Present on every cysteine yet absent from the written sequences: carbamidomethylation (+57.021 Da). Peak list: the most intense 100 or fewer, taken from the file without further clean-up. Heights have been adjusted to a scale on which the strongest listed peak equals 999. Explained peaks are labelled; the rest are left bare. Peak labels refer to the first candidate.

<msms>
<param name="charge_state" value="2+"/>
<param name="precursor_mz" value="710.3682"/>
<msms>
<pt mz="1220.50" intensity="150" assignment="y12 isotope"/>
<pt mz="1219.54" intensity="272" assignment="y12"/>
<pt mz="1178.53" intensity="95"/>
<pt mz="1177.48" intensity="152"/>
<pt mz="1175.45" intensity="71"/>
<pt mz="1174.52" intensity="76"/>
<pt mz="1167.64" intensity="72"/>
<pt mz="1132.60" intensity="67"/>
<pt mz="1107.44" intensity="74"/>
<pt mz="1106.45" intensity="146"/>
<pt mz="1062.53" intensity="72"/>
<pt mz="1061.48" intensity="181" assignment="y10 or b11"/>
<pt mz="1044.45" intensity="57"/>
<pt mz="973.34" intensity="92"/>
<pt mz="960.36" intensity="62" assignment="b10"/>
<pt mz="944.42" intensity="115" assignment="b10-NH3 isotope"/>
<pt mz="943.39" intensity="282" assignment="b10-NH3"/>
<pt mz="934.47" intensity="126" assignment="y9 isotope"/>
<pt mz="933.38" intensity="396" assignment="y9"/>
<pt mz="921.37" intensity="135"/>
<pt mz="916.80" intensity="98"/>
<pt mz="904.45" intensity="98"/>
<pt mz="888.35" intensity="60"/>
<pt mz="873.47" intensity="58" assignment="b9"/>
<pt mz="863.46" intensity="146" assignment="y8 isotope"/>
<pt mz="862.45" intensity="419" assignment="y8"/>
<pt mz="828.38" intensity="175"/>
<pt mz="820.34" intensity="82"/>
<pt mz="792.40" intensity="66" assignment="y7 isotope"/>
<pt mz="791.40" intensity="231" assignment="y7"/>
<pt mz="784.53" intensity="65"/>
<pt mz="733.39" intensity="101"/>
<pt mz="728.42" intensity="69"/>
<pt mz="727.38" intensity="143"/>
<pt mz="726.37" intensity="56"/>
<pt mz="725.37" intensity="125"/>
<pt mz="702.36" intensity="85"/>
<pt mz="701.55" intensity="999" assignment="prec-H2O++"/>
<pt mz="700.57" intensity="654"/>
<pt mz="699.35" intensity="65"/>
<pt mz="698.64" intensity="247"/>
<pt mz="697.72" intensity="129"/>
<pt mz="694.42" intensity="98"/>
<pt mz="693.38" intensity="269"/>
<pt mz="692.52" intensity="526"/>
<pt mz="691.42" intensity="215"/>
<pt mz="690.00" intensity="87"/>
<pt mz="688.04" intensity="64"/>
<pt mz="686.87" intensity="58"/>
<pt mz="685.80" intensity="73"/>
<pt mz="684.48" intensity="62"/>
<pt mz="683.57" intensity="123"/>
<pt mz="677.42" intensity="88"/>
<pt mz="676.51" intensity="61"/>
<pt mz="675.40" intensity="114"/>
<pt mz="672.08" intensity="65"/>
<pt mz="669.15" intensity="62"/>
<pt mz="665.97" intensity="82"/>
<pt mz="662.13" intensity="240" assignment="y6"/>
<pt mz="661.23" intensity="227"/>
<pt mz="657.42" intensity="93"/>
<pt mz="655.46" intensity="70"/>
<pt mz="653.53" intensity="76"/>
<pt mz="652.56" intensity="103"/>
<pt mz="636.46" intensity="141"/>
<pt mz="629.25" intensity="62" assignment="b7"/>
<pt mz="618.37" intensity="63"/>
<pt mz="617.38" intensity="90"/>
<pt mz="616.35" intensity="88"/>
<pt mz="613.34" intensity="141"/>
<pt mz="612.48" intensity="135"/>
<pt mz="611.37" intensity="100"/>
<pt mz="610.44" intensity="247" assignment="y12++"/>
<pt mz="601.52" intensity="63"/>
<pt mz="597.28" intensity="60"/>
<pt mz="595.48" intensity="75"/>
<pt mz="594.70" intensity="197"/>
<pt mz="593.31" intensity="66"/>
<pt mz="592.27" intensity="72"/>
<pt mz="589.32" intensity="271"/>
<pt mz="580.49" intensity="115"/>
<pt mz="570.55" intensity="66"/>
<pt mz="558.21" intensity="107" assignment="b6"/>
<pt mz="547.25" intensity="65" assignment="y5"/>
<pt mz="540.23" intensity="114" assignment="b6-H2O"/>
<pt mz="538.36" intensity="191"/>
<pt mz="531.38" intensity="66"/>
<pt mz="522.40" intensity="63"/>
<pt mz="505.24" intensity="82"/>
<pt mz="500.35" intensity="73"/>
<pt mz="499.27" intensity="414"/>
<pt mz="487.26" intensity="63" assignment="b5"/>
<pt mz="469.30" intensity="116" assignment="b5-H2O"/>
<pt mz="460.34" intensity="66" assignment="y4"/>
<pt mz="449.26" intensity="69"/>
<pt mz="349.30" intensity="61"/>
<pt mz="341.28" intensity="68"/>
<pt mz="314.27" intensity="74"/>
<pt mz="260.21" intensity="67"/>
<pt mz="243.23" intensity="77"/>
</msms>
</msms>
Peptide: TVSAQAAEDSTVLK
Match confidence: almost certain
Matched intensity: 34%
Backbone bonds with an ion: 7 of 13
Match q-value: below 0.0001

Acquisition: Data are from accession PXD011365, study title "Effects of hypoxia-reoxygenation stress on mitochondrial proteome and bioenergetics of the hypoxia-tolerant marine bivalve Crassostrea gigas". The sample material stems from Magallana gigas. The study asks how hypoxia-reoxygenation stress changes mitochondrial function and the mitochondrial proteome and phosphoproteome of the hypoxia-tolerant Pacific oyster. Gill mitochondria from oysters exposed to normoxia (control), 24 h hypoxia, or hypoxia followed by 1 h reoxygenation were analysed. Total mitochondrial proteome (n=3 per condition) and phosphoprotein-enriched fractions (n=5 per condition) were measured. Experimental condition: material: gill mitochondria; extract: phosphoprotein-enriched mitochondrial proteins. The proteins underwent trypsin digestion. MS2 resolution: low (0.5 m/z tolerance).